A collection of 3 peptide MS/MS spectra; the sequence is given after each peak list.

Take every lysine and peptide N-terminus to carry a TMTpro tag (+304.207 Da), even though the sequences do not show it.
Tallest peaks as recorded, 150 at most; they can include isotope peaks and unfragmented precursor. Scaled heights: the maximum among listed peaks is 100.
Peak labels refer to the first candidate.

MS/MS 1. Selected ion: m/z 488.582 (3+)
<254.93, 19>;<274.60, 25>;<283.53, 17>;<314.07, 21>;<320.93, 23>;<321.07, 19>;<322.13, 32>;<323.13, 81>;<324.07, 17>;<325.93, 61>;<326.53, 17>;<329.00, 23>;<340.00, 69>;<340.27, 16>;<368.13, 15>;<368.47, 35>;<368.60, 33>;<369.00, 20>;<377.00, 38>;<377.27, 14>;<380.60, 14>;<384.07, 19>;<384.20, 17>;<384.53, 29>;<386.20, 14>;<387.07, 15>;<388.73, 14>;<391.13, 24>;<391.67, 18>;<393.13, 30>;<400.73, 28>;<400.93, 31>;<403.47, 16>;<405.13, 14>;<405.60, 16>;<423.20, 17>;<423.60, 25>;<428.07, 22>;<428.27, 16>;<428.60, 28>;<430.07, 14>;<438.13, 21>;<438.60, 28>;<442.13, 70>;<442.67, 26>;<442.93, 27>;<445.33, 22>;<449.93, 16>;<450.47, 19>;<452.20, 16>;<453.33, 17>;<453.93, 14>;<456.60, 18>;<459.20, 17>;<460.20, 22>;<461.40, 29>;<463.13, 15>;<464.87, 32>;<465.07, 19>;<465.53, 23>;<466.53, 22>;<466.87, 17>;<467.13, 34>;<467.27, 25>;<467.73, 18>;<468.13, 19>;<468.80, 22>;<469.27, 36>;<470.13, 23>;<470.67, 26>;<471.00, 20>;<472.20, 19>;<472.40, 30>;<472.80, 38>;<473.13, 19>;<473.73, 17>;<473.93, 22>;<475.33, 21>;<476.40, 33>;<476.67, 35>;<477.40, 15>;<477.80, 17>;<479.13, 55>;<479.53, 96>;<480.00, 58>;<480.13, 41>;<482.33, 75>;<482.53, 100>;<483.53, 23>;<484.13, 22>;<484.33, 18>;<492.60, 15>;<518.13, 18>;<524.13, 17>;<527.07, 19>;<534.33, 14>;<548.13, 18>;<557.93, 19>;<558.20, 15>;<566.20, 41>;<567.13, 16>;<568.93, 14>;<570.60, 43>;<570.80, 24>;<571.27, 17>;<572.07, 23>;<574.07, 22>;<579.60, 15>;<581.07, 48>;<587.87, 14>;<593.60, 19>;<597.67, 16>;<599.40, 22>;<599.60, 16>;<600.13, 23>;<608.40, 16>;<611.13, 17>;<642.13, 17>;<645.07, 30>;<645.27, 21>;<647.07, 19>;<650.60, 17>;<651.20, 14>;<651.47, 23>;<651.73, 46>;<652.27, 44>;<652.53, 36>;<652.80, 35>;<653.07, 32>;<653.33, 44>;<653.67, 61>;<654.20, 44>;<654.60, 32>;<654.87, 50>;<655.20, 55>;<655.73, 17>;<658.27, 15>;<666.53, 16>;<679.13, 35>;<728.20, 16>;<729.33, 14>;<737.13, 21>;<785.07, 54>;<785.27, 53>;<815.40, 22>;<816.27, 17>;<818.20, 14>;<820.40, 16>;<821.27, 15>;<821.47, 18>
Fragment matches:
b5++	368.60
y3 or y7++	393.13
b6++	442.13
y4	480.00
parent-H2O+++	482.53
b3	566.20
b3 M+1	567.13
y5	581.07
b4	679.13
y6	728.20
y7	785.27
Interpretation: GM[Oxidation]GLGFTSSMR
Conf.: 0.90
Modifications: oxidation on M2 | Matched intensity: 13%

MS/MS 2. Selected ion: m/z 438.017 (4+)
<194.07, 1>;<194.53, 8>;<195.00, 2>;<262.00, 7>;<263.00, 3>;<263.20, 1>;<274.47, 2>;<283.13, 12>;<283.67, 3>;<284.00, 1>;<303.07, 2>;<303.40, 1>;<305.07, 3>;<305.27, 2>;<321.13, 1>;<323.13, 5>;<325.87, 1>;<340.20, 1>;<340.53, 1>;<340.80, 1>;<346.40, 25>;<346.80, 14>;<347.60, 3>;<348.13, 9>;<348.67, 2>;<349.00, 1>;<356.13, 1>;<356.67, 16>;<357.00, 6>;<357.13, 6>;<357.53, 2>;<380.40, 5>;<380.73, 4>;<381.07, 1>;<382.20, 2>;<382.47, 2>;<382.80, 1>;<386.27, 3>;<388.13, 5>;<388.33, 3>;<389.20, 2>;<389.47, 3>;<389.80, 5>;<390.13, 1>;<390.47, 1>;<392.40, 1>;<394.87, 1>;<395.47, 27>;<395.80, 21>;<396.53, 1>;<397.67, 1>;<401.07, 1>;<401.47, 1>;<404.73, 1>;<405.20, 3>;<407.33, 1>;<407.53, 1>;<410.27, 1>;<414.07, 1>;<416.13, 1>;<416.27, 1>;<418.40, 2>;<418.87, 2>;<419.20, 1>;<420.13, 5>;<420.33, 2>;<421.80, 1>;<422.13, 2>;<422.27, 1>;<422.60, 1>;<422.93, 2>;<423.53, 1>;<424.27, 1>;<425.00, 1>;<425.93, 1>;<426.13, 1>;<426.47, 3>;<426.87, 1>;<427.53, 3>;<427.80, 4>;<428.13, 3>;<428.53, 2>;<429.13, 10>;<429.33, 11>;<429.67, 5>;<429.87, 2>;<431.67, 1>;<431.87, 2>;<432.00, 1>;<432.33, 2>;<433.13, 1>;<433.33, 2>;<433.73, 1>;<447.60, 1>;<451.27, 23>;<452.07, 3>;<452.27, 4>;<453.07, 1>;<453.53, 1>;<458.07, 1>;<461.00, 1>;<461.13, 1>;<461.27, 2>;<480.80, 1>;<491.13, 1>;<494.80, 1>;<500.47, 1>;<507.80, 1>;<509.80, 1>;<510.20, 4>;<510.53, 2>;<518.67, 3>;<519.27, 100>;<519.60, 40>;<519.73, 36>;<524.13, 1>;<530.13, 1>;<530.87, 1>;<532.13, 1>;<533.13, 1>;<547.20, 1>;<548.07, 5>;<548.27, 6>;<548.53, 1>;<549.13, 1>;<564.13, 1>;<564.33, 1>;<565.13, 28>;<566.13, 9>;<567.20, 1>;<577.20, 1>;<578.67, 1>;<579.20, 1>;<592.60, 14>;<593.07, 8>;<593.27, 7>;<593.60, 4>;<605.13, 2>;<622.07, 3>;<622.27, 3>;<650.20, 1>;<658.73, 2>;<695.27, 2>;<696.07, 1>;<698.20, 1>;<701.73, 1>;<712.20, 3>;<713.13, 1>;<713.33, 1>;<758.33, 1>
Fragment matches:
y2++	283.13
a1	348.13
y3++	356.67
y1	451.27
b4++	519.27
y2	565.13
y2 M+1	566.13
b5++	593.07
Interpretation: ADNKFNK
Conf.: 0.90
Modifications: only the fixed ones | Matched intensity: 31%

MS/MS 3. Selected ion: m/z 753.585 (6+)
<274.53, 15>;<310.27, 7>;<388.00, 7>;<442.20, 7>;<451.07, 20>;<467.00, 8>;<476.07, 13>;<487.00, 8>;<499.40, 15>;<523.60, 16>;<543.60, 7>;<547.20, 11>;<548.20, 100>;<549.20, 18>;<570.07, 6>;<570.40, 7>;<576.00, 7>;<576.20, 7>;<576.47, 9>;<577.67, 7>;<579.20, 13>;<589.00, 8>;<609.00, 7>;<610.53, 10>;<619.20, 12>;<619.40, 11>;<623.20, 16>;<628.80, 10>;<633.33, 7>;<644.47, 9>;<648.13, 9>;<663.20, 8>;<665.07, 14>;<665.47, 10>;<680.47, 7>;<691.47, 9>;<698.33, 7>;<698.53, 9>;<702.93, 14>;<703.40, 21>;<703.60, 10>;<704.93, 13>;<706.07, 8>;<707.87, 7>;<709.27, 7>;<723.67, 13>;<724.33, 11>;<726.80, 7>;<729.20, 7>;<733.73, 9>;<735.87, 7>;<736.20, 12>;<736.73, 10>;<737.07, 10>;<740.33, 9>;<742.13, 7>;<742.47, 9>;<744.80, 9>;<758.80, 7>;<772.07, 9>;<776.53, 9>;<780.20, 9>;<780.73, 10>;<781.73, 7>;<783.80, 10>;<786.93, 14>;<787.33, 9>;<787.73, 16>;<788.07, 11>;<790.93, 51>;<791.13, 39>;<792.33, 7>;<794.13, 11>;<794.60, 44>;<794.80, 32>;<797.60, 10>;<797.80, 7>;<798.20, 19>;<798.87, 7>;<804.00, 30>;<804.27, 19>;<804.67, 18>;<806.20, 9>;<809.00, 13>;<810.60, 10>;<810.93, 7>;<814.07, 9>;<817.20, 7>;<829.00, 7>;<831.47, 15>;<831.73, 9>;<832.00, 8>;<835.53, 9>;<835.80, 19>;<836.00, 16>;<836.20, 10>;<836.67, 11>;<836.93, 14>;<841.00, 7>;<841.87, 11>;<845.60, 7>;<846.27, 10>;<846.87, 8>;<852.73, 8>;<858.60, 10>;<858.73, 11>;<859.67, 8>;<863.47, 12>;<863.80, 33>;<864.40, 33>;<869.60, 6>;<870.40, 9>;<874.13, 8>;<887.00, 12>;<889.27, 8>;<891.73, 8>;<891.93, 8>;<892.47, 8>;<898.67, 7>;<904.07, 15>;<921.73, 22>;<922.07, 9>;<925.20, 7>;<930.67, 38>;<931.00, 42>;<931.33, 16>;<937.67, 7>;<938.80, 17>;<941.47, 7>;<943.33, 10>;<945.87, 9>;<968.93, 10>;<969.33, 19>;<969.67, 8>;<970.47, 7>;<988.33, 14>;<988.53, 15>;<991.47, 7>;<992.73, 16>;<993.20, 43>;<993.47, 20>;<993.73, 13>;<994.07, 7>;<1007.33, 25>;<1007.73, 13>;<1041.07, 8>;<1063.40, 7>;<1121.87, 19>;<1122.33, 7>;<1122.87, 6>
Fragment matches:
y1	451.07
b2	476.07
y2	548.20
y2 M+1	549.20
y3	619.20
b3	623.20
b4 or y15+++	736.20
b10++	863.80
b5	864.40
y21+++	931.00
Interpretation: NGFIQSLKDDPSQSANVLGEAQKLNDSQAPK
Conf.: 0.99
Modifications: only the fixed ones | Matched intensity: 15%

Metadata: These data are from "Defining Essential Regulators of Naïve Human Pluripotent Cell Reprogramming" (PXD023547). The sample is from Homo sapiens. Sample details: material: pluripotent stem cell chromatin; extract: anti-PCGF3+5 chromatin immunoprecipitation (RIME). Peptides were generated by digestion with trypsin. Peptides were fragmented with CID and the spectra were recorded on Orbitrap Fusion Lumos. Fragment tolerance: 0.5 m/z.